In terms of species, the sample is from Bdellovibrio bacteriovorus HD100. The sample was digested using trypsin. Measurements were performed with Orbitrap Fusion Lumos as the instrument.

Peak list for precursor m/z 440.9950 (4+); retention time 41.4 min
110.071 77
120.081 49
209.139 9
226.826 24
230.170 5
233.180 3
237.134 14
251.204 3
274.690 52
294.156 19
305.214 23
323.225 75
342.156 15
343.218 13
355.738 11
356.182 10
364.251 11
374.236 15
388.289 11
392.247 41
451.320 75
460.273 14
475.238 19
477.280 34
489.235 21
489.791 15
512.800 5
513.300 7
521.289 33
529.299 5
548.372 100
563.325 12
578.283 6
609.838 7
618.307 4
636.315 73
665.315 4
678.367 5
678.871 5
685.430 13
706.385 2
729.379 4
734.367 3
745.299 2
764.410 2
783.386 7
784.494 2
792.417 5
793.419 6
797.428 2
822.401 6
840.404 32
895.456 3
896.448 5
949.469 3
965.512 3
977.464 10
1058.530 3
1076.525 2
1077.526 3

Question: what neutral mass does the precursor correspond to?
Take the m/z, subtract 1.00728, multiply what remains by 4, and you get 1759.951 Da.

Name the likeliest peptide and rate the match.
(tmtpro)-SEDFGHVHPK(tmtpro)
Est. probability: 99%

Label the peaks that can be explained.
imm H at 110.071 | imm F at 120.081 | internal HV-CO at 209.139 | internal HV at 237.134 | y2++ at 274.690 | internal GHV at 294.156 | cleaved tag at 305.214 | internal FGH at 342.156 | y3++ at 343.218 | a1+ at 364.251 | b1+ at 392.247 | y1+ at 451.320 | b6++ at 489.235 | y6++ at 489.791 | b2+ at 521.289 | y2+ at 548.372 | y7++ at 563.325 | b3-H2O+ at 618.307 | b3+ at 636.315 | y3+ at 685.430 | b4+ at 783.386 | y4+ at 784.494 | b5-H2O+ at 822.401 | b5+ at 840.404 | a6+ at 949.469 | b6+ at 977.464 | b7-H2O+ at 1058.530 | b7+ at 1076.525 | b7+ 13C at 1077.526